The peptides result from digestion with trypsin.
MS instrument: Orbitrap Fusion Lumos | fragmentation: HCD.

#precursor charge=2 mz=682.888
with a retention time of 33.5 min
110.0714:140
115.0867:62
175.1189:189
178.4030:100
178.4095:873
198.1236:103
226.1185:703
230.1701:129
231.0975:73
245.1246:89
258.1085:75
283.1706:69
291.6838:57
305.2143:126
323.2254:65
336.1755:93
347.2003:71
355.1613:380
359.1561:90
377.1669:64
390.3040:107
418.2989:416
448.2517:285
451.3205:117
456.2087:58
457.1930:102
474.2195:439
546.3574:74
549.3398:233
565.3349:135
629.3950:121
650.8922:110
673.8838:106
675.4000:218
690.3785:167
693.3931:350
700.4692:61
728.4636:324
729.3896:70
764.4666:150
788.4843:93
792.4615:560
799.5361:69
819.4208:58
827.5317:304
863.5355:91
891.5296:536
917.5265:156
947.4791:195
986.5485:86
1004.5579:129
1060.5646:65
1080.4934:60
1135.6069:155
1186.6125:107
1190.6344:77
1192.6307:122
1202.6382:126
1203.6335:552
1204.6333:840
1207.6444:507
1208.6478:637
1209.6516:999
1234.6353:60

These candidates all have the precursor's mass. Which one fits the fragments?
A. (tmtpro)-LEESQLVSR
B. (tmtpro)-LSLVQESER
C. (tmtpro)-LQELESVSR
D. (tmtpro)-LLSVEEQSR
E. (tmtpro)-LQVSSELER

Best fit: C
Ion matches (b and y): 4 for A, 3 for B, 11 for C, 3 for D and 5 for E.

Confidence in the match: confident
Annotated peaks:
- 175.1189: y1
- 245.1246: y2-NH3
- 305.2143: whole tag
- 390.3040: a1
- 418.2989: b1
- 448.2517: y4
- 546.3574: b2
- 673.8838: p-H2O++
- 675.4000: b3
- 690.3785: y6
- 788.4843: b4
- 819.4208: y7
- 917.5265: b5
- 947.4791: y8
- 986.5485: b6-H2O
- 1004.5579: b6